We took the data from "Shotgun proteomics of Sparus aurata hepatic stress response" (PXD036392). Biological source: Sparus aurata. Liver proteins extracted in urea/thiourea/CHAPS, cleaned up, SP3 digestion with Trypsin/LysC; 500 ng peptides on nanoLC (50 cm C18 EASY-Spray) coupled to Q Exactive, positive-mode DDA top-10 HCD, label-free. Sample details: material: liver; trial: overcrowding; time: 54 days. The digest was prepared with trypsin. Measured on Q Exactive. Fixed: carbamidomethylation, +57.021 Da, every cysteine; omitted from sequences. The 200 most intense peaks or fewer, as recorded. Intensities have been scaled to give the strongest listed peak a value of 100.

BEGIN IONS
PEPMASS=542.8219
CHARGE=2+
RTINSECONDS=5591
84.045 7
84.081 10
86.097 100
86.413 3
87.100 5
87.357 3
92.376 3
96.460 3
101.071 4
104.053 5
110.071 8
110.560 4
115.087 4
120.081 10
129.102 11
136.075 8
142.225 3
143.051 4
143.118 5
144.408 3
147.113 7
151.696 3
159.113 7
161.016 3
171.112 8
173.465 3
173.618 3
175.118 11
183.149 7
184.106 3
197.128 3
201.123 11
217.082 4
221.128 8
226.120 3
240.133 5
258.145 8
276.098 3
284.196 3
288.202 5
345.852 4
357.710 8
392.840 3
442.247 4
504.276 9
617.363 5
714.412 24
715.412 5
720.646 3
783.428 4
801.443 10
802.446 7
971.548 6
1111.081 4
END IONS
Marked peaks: 175.118 [y1 +R], 288.202 [y2 +L], 504.276 [y4 +SE], 617.363 [y5 +L], 714.412 [y6 +P], 357.710 [y6++], 801.443 [y7 +S], 971.548 [y9 +GI], 171.112 [b2 +LG], 284.196 [b3 +I], 783.428 [y7-H2O], 143.118 [a2], 201.123 [int(IS)], 217.082 [int(SE)], 240.133 [int(GIS-H2O)], 258.145 [int(GIS)], 84.045 [imm(E-H2O)], 86.097 [imm(L/I)], 87.100 [imm(L/I) 13C], 715.412 [y6 13C], 802.446 [y7 13C]
Possible peptides:
#1 LGISPLSELR - 0.99
Mods: none
Molecular formula: C48H85N13O15
Monoisotopic mass: 1083.6288 Da
Error: +0.4 ppm
Share of listed intensity explained: 62%
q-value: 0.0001
Protein match: Tpd52 like 1 (TPD52L1, A0A671WYF9)
Taxon: Sparus aurata
Order not fixed by the main ion series: S7-E8